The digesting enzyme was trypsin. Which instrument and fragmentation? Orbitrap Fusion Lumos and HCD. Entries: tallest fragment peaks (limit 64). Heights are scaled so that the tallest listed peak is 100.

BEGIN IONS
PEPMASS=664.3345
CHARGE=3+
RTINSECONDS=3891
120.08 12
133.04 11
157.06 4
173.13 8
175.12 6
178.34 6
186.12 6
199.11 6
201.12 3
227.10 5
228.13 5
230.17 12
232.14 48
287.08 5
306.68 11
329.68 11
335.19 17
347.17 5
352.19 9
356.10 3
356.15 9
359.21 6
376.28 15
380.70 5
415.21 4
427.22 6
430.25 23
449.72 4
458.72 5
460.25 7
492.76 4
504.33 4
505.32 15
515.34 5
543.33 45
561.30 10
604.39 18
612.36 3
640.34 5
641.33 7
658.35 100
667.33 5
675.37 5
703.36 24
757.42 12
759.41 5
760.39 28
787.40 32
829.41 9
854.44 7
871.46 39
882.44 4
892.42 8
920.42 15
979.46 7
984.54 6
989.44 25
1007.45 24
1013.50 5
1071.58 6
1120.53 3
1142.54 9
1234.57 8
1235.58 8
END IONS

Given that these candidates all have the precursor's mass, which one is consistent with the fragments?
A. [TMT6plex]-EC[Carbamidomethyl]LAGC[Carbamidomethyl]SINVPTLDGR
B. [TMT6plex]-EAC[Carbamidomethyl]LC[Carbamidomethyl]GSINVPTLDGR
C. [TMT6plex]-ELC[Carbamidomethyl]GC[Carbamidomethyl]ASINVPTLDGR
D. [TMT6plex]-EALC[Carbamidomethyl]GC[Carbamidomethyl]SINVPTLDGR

Best fit: D
Matched b and y ions per candidate: 18 for A, 18 for B, 16 for C and 20 for D.

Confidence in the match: firm, 99%
Assignments:
| m/z | ion |
|---|---|
| 133.04 | immonium C(cam) |
| 173.13 | internal SI-28 |
| 175.12 | y1 |
| 199.11 | internal PT |
| 201.12 | internal SI |
| 228.13 | internal IN |
| 230.17 | tag ion |
| 232.14 | y2 |
| 329.68 | y6^2+ |
| 347.17 | y3 |
| 359.21 | b1 |
| 427.22 | internal PTLD |
| 430.25 | b2 |
| 460.25 | y4 |
| 515.34 | a3 |
| 543.33 | b3 |
| 561.30 | y5 |
| 640.34 | y6-18 |
| 641.33 | y6-17 |
| 658.35 | y6 |
| 675.37 | a4 |
| 703.36 | b4 |
| 757.42 | y7 |
| 760.39 | b5 |
| 854.44 | y8-17 |
| 871.46 | y8 |
| 892.42 | a6 |
| 920.42 | b6 |
| 979.46 | a7 |
| 984.54 | y9 |
| 989.44 | b7-18 |
| 1007.45 | b7 |
| 1071.58 | y10 |
| 1120.53 | b8 |
| 1234.57 | b9 |
| 1235.58 | b9 isotope |